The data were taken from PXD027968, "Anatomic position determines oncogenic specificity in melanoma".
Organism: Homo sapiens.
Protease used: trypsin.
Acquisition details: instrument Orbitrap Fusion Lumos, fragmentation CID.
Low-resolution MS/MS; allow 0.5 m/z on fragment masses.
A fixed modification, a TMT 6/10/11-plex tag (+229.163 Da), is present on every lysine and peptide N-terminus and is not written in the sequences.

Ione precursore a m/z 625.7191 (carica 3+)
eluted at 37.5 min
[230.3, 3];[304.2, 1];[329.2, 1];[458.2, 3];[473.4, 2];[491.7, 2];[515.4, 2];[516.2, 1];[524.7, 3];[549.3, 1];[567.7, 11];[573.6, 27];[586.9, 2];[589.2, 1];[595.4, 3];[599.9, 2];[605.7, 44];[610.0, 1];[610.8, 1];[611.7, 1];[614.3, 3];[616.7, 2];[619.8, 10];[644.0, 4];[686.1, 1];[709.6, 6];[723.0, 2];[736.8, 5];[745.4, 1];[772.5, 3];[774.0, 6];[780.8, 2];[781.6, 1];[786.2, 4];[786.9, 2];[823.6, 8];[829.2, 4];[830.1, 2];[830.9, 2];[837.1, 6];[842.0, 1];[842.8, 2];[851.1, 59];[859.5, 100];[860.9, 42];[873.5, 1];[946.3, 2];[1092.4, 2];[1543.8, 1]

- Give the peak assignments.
  458.2 b2 | 473.4 y7³⁺ | 567.7 b8³⁺ | 586.9 b4²⁺ | 619.8 p-H2O³⁺ | 644.0 b5²⁺ | 709.6 y7²⁺ | 736.8 b6²⁺ | 774.0 y8²⁺ | 851.1 b8²⁺

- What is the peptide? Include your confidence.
  VEKKNWVER
P(correct): 0.99

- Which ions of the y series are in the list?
  y7 and y8.

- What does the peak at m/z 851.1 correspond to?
  The m/z 851.1 peak is b8²⁺, meaning the first 8 residues (VEKKNWVE), charge 2+.

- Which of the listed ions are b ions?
  b2, b4, b5, b6 and b8.

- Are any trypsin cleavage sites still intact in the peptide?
  Count: 2. Location: after K3 and K4.